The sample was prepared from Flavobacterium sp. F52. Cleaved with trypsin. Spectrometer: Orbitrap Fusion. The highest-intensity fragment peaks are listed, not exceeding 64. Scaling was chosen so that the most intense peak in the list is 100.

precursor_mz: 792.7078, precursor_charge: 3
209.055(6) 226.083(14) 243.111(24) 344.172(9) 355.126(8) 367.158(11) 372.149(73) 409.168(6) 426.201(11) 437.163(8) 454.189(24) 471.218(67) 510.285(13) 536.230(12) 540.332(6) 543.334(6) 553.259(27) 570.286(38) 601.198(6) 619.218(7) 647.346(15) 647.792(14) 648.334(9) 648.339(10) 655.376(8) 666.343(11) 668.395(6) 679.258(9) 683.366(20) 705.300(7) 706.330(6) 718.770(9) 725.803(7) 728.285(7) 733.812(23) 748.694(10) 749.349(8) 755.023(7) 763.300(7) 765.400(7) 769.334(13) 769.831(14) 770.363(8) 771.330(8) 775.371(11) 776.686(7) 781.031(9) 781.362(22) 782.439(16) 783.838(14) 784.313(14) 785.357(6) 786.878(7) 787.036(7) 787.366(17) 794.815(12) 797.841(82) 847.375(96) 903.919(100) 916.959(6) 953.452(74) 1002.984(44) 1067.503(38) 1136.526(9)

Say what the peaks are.
510.285 -> y4 | 647.346 -> y5 +H | 647.792 -> y11++ | 705.300 -> y12++ +D | 733.812 -> y13++ +G | 769.334 -> y14++ +A | 797.841 -> y15++ +G | 847.375 -> y16++ +V | 903.919 -> y17++ +I | 953.452 -> y18++ +V | 1002.984 -> y19++ +V | 1067.503 -> y20++ +E | 243.111 -> b2 +NQ | 372.149 -> b3 +E | 471.218 -> b4 +V | 570.286 -> b5 +V | 683.366 -> b6 +I | 782.439 -> b7 +V | 226.083 -> b2-NH3 | 355.126 -> b3-NH3 | 454.189 -> b4-NH3 | 553.259 -> b5-NH3 | 666.343 -> b6-NH3 | 655.376 -> a6 | 787.036 -> precursor-NH3+++ | 769.831 -> y14++ M+1 | 787.366 -> precursor-NH3+++ M+1

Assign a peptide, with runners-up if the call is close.
NQEVVIVGAGDSAC(+57.02)EEAHYLSK
Match confidence: high, 99%